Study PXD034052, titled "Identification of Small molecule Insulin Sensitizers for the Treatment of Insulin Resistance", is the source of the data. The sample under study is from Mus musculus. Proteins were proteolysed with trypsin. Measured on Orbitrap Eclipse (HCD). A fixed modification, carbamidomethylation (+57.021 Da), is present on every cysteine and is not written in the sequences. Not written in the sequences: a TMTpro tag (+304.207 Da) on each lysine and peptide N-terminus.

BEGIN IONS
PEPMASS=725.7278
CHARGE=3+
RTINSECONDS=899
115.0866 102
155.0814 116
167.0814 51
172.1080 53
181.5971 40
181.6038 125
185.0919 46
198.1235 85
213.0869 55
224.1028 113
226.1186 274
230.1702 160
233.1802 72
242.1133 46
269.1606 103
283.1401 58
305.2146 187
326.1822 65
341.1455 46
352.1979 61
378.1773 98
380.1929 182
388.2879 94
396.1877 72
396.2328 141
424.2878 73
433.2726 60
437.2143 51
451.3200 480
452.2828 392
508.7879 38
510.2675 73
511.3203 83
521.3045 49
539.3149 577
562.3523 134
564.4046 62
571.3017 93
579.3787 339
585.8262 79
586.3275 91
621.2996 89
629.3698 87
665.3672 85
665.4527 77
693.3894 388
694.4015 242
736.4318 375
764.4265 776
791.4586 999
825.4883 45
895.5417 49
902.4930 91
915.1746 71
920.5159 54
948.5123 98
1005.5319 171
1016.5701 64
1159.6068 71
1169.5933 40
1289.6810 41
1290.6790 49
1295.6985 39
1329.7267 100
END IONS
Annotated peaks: y(4) 791.4586, b(5) 764.4265, b(2) 539.3149, y(1) 451.3200, b(1) 452.2828, b(4) 693.3894, a(5) 736.4318, y(2) 579.3787, int(PQ) 226.1186, y(3) 694.4015, whole tag 305.2146, int(PGPQ) 380.1929, b(8) 1005.5319, y(4)²⁺ 396.2328, y(2)-NH3 562.3523, int(PG) 155.0814, int(SPG-H2O) 224.1028, b(7) 948.5123, y(8)²⁺ isotope 586.3275, y(5)-NH3 902.4930, int(PQ-CO) 198.1235, a(2) 511.3203, y(8)²⁺ 585.8262, a(1) 424.2878, int(PSGPG) 396.1877, b(10) 1159.6068, y(6) 1016.5701, int(GPQ) 283.1401, int(PN[Deamidated]) 213.0869, a(7) 920.5159, int(SP-H2O) 167.0814, b(2)-H2O 521.3045, int(SPG) 242.1133, int(SP) 185.0919, int(QPN[Deamidated]) 341.1455, y(6)²⁺ 508.7879
ID: FSPGAPSGPGPQPN[Deamidated]QK
Reliability: 99%
PTMs: deamidation on N14 | Theoretical neutral mass: 2174.1617 Da | Intensity explained: 77% | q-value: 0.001 | Protein match: Zyxin (Zyx, Q62523) | Protein positions: 271-286 | Measured neutral mass: 2174.162 Da | Order not shown by the fragments: P3-G4, P6-S7, P9-G10, P11-Q12